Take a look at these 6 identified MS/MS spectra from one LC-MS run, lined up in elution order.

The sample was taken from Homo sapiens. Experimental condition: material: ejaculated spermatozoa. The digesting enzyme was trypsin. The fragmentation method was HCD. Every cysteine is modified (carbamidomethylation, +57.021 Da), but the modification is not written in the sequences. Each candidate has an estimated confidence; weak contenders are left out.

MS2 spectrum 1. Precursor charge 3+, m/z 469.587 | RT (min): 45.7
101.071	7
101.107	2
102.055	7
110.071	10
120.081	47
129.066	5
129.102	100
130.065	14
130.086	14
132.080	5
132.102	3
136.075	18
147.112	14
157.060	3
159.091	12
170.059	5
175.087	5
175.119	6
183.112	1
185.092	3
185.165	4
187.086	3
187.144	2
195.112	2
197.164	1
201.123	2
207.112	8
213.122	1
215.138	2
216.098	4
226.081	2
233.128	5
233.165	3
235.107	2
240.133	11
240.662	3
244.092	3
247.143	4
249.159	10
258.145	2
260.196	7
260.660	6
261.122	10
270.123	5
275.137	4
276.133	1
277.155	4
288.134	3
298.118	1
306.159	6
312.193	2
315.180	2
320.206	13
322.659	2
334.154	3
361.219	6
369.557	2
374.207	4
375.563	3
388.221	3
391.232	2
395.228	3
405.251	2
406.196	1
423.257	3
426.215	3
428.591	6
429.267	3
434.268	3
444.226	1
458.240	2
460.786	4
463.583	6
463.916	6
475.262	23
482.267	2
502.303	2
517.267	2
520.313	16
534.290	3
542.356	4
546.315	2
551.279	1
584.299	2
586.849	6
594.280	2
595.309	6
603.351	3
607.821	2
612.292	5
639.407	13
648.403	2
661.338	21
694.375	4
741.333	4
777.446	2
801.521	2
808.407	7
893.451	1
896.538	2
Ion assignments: y1 +K = 147.112, y2 +L = 260.196, y3 +Y = 423.257, y4 +P = 520.313, y4++ = 260.660, y5 +K = 648.403, y6 +E = 777.446, y7++ +W = 482.267, y8++ +K = 546.315, b3 +EWK = 444.226, y1-H2O = 129.102, y1-NH3 = 130.086, y3-H2O = 405.251, y4-H2O = 502.303, b2-H2O = 298.118, b3-H2O = 426.215, b4-H2O = 612.292, b5-H2O = 741.333, a1 = 102.055, a2 = 288.134, parent-H2O+++ = 463.583, parent-NH3+++ = 463.916, internal PYL = 374.207, Imm-K = 101.107, Imm-Y = 136.075, Imm-W = 159.091
Interpretation: EWKWEKPYLK
Confidence in the match: 99%
Molecular formula: C70H99N15O16; Calculated mass: 1405.7394 Da; Bond coverage: 8 of 9

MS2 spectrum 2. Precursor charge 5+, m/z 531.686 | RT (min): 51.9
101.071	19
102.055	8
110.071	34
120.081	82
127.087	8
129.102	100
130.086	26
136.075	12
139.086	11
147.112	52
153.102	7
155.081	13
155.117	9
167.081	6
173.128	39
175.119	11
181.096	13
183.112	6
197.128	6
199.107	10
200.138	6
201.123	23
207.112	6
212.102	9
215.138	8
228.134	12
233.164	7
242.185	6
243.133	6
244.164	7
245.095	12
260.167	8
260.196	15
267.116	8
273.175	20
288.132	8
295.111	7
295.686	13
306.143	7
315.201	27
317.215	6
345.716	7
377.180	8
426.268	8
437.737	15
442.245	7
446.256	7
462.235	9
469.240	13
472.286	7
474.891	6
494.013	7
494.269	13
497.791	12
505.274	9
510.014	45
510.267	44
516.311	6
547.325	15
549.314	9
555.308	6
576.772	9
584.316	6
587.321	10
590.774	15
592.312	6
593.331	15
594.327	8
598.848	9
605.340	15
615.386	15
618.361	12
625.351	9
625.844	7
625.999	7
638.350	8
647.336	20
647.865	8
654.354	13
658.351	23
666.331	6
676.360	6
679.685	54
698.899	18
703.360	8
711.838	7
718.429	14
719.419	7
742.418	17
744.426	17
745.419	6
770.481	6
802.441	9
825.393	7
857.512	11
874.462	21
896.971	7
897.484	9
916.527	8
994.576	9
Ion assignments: y1 +K = 147.112, y2 +L = 260.196, y4 +QQ = 516.311, y5 +V = 615.386, y6 +E = 744.426, y7 +L = 857.512, y8 +H = 994.576, y8++ = 497.791, y11++ +NQA = 654.354, y14+++ +DKL = 555.308, y15++ +E = 896.971, y16+++ +M[+15.9949] = 647.336, y17+++ +P = 679.685, y18+++ +A = 703.360, y20^5 +SF = 469.240, b2 +LK = 242.185, b5 +ASF = 547.325, b6 +A = 618.361, y1-H2O = 129.102, y1-NH3 = 130.086, internal ASF-H2O = 288.132, internal ASF = 306.143, internal ASFA = 377.180, Imm-Q = 101.071, Imm-E = 102.055, Imm-H = 110.071, Imm-F = 120.081
Interpretation: LKASFAPM[+15.9949]EDKLNQAHLEVQQLK
Confidence in the match: 99%
Molecular formula: C117H192N32O36S; Calculated mass: 2653.3898 Da; Bond coverage: 15 of 22

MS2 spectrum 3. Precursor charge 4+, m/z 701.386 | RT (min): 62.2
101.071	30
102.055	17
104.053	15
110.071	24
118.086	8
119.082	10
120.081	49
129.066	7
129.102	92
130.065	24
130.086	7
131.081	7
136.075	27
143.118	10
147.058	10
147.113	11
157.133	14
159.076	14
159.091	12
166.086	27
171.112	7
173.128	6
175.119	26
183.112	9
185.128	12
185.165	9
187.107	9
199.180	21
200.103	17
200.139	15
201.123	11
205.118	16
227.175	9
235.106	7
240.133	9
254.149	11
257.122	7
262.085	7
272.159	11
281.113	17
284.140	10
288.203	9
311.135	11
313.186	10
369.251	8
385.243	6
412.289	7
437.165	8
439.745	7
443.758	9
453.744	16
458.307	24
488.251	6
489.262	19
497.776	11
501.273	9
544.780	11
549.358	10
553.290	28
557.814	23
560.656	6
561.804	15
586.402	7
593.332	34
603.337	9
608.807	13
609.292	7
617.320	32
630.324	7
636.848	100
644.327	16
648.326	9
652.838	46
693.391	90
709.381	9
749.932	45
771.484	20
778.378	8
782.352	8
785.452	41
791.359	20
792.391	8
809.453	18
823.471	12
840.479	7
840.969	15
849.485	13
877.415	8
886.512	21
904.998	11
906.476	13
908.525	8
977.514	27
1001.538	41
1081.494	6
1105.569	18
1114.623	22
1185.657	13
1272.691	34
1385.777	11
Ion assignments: y1 +R = 175.119, y2 +I = 288.203, y4 +GI = 458.307, y5 +K = 586.402, y7 +AN = 771.484, y8 +D = 886.512, y8++ = 443.758, y9 +D = 1001.538, y9++ = 501.273, y10 +L = 1114.623, y10++ = 557.814, y11 +A = 1185.657, y11++ = 593.332, y12 +S = 1272.691, y12++ = 636.848, y13 +I = 1385.777, y13++ = 693.391, y14++ +I = 749.932, y15++ +A = 785.452, y16++ +Q = 849.485, b2 +AK = 200.139, b4 +LV = 412.289, b8 = 906.476, b8++ = 453.744, b9 +A = 977.514, b9++ = 489.262, b10 +Q = 1105.569, b10++ = 553.290, b11++ +Q = 617.320, b12++ +A = 652.838, b13++ +I = 709.381, y16-H2O++ = 840.479, y16-NH3++ = 840.969, y17-NH3++ = 904.998, b2-NH3 = 183.112, b10-NH3++ = 544.780, b11-NH3++ = 608.807, b12-NH3++ = 644.327, internal SA-CO = 131.081, internal GI-CO = 143.118, internal AI-CO = 157.133, internal SA = 159.076, internal GI = 171.112, internal IS-CO = 173.128, internal AI = 185.128, internal II-CO = 199.180, internal AQ = 200.103, internal IS = 201.123, internal II = 227.175, internal ISA-H2O = 254.149, internal QQ = 257.122, internal ISA = 272.159, internal QAI = 313.186, internal AIIS = 385.243, Imm-Q = 101.071, Imm-E = 102.055, Imm-H = 110.071
Interpretation: AKLVHNNEAQQAIISALDDANKGIIR
Confidence in the match: 99%
Molecular formula: C120H204N38O39; Calculated mass: 2801.5148 Da; Bond coverage: 18 of 25

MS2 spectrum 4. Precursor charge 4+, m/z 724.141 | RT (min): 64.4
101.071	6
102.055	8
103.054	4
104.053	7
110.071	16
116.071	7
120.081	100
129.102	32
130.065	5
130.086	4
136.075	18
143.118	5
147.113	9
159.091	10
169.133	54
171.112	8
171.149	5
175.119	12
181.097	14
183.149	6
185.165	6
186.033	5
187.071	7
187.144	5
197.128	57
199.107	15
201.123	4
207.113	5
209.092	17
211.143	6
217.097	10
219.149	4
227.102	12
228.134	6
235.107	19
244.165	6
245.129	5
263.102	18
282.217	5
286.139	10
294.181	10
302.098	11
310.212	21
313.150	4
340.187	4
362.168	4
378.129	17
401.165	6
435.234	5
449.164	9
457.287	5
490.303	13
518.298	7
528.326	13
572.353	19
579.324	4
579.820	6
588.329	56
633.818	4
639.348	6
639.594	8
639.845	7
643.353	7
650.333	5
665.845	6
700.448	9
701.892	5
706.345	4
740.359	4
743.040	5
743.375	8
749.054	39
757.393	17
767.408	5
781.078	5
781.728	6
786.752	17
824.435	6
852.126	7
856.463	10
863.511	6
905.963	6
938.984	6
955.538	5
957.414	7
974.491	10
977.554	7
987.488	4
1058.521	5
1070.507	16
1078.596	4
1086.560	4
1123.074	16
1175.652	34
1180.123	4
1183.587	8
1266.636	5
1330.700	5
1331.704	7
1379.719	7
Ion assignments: y1 +R = 175.119, y5 = 572.353, y6 +K = 700.448, y7 +Y = 863.511, y8 +N = 977.554, y9 +T = 1078.596, y10 +P = 1175.652, y10++ = 588.329, y13++ +GGI = 701.892, y14++ +M = 767.408, y15++ +N = 824.435, y16++ +Y = 905.963, y17++ +H = 974.491, y20++ +PTV = 1123.074, y20+++ = 749.054, y21+++ +L = 786.752, y23+++ +PV = 852.126, y23++++ = 639.348, b2 +EP = 227.102, b3 +I = 340.187, y10-H2O++ = 579.324, y10-NH3++ = 579.820, b2-H2O = 209.092, b5-H2O = 518.298, a1 = 102.055, a2 = 199.107, internal GGI = 228.134, internal IPV = 310.212, internal PTN = 313.150, internal PTVH = 435.234, Imm-Q = 101.071, Imm-M = 104.053, Imm-H = 110.071, Imm-Y = 136.075, y23++++ isotope = 639.594, y23++++ 2nd isotope = 639.845
Interpretation: EPIPVLPTVHYNMGGIPTNYKGQVLR
Confidence in the match: 99%
Molecular formula: C132H209N35O36S; Calculated mass: 2892.5320 Da; Bond coverage: 16 of 25

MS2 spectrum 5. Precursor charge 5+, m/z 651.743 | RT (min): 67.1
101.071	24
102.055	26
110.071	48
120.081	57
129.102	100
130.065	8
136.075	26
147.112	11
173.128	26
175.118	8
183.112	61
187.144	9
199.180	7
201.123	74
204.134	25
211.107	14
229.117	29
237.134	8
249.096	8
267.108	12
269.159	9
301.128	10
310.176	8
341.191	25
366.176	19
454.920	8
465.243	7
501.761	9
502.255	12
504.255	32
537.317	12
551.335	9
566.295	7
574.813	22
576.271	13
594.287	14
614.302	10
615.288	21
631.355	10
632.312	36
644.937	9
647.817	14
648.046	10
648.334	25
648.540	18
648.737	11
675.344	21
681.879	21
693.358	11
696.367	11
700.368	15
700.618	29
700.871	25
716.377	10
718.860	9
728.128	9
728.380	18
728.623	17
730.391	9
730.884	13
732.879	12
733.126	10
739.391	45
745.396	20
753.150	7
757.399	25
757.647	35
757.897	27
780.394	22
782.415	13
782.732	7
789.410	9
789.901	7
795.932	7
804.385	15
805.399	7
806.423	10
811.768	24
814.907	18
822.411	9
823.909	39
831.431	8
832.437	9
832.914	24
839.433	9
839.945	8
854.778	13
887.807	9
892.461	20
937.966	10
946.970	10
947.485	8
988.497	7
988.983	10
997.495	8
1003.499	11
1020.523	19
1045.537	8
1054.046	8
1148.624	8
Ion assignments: y1 +K = 147.112, y2 +G = 204.134, y3 +H = 341.191, y4 +Y = 504.255, y5 +Q = 632.312, y6 +L = 745.396, y7 +F = 892.461, y8 +Q = 1020.523, y9 +K = 1148.624, y9++ = 574.813, y10++ +L = 631.355, y11++ +T = 681.879, y11+++ = 454.920, y12++ +D = 739.391, y13++ +L = 795.932, y20+++ = 811.768, y21+++ +E = 854.778, y22+++ +V = 887.807, b2 +EV = 229.117, b5 +VEH = 594.287, b6 +V = 693.358, b14++ = 832.914, b16++ +LD = 946.970, b17++ +T = 997.495, b18++ +L = 1054.046, y1-H2O = 129.102, y5-NH3 = 615.288, y6-NH3 = 728.380, y8-NH3 = 1003.499, y8-NH3++ = 502.255, y9-NH3++ = 566.295, y12-H2O++ = 730.391, y12-NH3++ = 730.884, b2-H2O = 211.107, b3-H2O = 310.176, b5-H2O = 576.271, b6-H2O = 675.344, b7-H2O = 804.385, b13-H2O++ = 780.394, b14-H2O++ = 823.909, b16-H2O++ = 937.966, b17-H2O++ = 988.497, b17-NH3++ = 988.983, a1 = 102.055, a2 = 201.123, parent-NH3^5 = 648.334, internal HV = 237.134, internal EH-H2O = 249.096, internal EH = 267.108, internal YH = 301.128, internal VEH = 366.176, internal VVEH = 465.243, Imm-Q = 101.071, Imm-H = 110.071, Imm-F = 120.081, Imm-Y = 136.075, parent-NH3^5 isotope = 648.540, parent-NH3^5 2nd isotope = 648.737
Interpretation: EVVEHVEPLRPYESLDTLKQFLQYHGK
Confidence in the match: 99%
Molecular formula: C149H228N38O44; Calculated mass: 3253.6772 Da; Bond coverage: 17 of 26

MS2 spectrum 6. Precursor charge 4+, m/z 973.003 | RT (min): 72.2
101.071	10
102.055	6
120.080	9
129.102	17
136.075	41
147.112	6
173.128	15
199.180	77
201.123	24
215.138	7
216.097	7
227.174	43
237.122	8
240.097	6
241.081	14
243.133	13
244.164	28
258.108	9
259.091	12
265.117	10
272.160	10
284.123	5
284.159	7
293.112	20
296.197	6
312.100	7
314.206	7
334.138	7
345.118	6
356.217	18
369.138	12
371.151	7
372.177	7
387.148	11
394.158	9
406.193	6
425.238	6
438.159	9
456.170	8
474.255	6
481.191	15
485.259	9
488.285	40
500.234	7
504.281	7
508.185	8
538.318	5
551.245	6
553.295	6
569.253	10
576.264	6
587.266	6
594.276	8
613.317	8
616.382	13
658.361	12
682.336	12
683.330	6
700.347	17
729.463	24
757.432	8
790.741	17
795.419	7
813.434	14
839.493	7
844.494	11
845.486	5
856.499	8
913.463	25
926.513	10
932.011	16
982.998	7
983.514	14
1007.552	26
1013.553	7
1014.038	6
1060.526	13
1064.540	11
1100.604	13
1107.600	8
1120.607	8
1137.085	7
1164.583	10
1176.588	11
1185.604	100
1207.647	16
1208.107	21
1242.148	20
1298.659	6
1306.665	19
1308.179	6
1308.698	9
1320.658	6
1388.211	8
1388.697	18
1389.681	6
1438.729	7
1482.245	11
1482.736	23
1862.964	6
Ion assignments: y1 +K = 147.112, y2 +P = 244.164, y4 +PF = 488.285, y5 +K = 616.382, y6 +I = 729.463, y7 +D = 844.494, y8 +Y = 1007.552, y8++ = 504.281, y11 +TSI = 1308.698, y16++ = 932.011, y19++ +SCY = 1137.085, y20++ +P = 1185.604, y20+++ = 790.741, y21++ +L = 1242.148, y22++ +E = 1306.665, y23++ +Y = 1388.211, y24++ +T = 1438.729, y25++ +S = 1482.245, b2 +II = 227.174, b3 +E = 356.217, b4 +E = 485.259, b5 +Q = 613.317, b6 +S = 700.347, b7 +L = 813.434, b8 +L = 926.513, b9 +S = 1013.553, y1-H2O = 129.102, y20-H2O++ = 1176.588, b6-H2O = 682.336, b6-NH3 = 683.330, b7-H2O = 795.419, b12-H2O = 1388.697, b12-NH3 = 1389.681, b32-H2O++ = 1862.964, a2 = 199.180, internal SL-CO = 173.128, internal SL = 201.123, internal LT = 215.138, internal QS = 216.097, internal TY-CO = 237.122, internal EQ-H2O = 240.097, internal EE-H2O = 241.081, internal IE = 243.133, internal EQ = 258.108, internal EE = 259.091, internal TY = 265.117, internal YE = 293.112, internal SLL-H2O = 296.197, internal SLL = 314.206, internal EEQ-H2O = 369.138, internal IEE = 372.177, internal EEQ = 387.148, internal TYE = 394.158, internal YEL = 406.193, internal STYE = 481.191, internal IEEQ = 500.234, internal PSCY = 508.185, Imm-Q = 101.071, Imm-E = 102.055, Imm-F = 120.080, Imm-Y = 136.075, y25++ isotope = 1482.736
Interpretation: IIEEQSLLSTYELPSCYPTKDLTSIYDIKPFPK
Confidence in the match: 99%
Molecular formula: C179H278N38O56S; Calculated mass: 3887.9795 Da; Bond coverage: 22 of 32